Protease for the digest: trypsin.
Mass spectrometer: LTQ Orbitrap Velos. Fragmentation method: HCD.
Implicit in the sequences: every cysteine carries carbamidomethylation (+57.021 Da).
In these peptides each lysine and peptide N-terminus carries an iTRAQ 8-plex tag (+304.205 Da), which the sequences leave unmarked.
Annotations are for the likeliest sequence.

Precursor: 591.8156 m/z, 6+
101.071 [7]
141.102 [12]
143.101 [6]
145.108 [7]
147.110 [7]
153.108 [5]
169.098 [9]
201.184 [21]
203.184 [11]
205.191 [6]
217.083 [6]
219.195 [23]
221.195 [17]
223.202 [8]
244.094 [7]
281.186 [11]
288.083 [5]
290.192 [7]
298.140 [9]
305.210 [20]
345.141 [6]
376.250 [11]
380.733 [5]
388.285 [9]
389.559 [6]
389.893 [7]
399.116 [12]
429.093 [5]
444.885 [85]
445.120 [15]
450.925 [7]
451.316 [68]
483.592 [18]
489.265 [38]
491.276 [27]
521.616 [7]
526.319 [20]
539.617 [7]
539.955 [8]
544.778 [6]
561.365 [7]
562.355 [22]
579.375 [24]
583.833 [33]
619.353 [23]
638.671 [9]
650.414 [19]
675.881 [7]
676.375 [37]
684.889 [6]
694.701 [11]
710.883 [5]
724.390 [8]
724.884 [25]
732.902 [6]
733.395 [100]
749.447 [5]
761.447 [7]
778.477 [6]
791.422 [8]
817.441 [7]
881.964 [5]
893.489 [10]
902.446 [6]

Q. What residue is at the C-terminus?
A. Lysine, symbol K.

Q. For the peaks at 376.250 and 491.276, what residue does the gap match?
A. The separation is 115.026, consistent with aspartate (D) at residue mass 115.027.

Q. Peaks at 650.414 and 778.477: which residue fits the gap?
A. Spacing 128.063 -> glutamine (Q), residue mass 128.059.

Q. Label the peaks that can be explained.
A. y1+ +K = 451.316; y2+ +Q = 579.375; y2++ = 290.192; y3+ +A = 650.414; y4+ +Q = 778.477; y5+ +D = 893.489; y8++ +AKT = 749.447; b1+ +A = 376.250; b2+ +D = 491.276; b5++ +AGK = 526.319; b6++ +D = 583.833; b8++ +AN = 676.375; b9++ +N = 733.395; b11++ +PA = 817.441; b12++ +E = 881.964; y2-H2O+ = 561.365; y2-NH3+ = 562.355; y4-NH3+ = 761.447; y6-NH3++ = 489.265; b9-H2O++ = 724.390; b9-NH3++ = 724.884; internal-PA-CO = 141.102; internal-PA = 169.098; internal-TD = 217.083; internal-EN = 244.094; internal-PAE = 298.140; internal-TDQ = 345.141; immonium Q = 101.071; tag ion = 305.210

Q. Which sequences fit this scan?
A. ADAGKDANNPAENGDAKTDQAQK (90%)

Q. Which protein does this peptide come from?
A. Non-histone chromosomal protein HMG-17 (ENSRNOG00000068549, A0A8I6AC51, Rattus norvegicus), residues 60 to 82; number of other genes with the same peptide: 1.

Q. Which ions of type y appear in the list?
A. y1, y2, y3, y4, y5 and y8.

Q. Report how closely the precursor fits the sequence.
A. The error is -8.3 ppm, given a calculated m/z of 591.8205.

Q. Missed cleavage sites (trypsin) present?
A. The sequence shows 2: after K5 and K17.